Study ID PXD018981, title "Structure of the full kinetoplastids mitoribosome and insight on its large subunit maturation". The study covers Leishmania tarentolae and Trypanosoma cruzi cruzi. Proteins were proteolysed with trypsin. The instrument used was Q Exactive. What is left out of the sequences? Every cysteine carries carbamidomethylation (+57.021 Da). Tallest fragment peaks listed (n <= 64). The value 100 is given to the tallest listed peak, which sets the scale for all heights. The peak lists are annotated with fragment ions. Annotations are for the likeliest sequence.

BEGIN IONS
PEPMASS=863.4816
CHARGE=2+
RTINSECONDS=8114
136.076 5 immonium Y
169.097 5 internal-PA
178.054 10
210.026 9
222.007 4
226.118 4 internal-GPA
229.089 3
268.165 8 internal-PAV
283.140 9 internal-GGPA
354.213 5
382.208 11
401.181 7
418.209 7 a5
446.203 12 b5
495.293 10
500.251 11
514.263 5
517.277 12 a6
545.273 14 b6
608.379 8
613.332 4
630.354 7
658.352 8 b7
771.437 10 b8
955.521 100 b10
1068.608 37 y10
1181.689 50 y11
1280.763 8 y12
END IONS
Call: YGGPAVLLPSPESLLGR
Estimated confidence: fairly high, 90%
Molecular formula: C79H128N20O23
Calculated mass: 1724.9461 Da
Mass error: +1.5 ppm
Bonds covered: 5 of 16